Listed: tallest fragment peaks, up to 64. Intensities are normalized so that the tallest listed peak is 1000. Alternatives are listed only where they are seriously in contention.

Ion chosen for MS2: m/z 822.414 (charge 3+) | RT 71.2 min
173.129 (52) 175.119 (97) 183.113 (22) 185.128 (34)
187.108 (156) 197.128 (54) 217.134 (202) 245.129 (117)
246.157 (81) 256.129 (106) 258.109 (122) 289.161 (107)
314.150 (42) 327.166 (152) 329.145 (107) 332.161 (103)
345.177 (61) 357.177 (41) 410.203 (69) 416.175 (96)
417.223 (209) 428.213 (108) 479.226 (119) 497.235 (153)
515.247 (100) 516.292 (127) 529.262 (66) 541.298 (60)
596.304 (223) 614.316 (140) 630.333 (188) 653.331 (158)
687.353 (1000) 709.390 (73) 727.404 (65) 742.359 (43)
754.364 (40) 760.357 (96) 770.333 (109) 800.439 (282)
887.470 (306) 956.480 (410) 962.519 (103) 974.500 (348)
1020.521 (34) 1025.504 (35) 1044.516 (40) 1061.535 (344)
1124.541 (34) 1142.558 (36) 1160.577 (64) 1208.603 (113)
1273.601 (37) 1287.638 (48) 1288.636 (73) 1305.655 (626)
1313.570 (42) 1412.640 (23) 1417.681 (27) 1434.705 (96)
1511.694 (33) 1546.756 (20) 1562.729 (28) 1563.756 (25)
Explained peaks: 175.119 = y1 +R, 289.161 = y2 +N, 417.223 = y3 +Q, 516.292 = y4 +V, 630.333 = y5 +N, 687.353 = y6 +G, 800.439 = y7 +L, 887.470 = y8 +S, 974.500 = y9 +S, 1061.535 = y10 +S, 1208.603 = y11 +F, 1305.655 = y12 +P, 653.331 = y12^2, 1434.705 = y13 +E, 187.108 = b2 +SV, 345.177 = b4 +SA, 1160.577 = b12, 1044.516 = y10-NH3, 1287.638 = y12-H2O, 1288.636 = y12-NH3, 1417.681 = y13-NH3, 256.129 = b3-H2O, 327.166 = b4-H2O, 515.247 = b6-H2O, 614.316 = b7-H2O, 727.404 = b8-H2O, 217.134 = PF-CO internal, 245.129 = PF internal, 258.109 = QE internal, 314.150 = PFS-H2O internal, 329.145 = AQE internal, 332.161 = PFS internal, 416.175 = SAQE internal
Likeliest peptide: SVSASTVLSAQEPFSSSLGNVQNR - 0.99
Formula: C103H169N31O39
Bond coverage: 15 of 23
Taxon: Mus musculus
Observed mass: 2464.220 Da
Order not shown by the fragments: S1-V2, S3-A4, S5-Q11

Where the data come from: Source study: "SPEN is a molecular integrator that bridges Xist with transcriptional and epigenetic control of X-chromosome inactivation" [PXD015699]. Species: Mus musculus. Nuclear extracts from 50 million cells, sonication and Benzonase digestion, overnight GFP-trap magnetic agarose immunoprecipitation, five washes. Sample conditions: material: nuclear extract; extract: GFP-trap immunoprecipitate. For digestion, trypsin was used. Peptides were fragmented with HCD and the spectra were recorded on Q Exactive HF-X.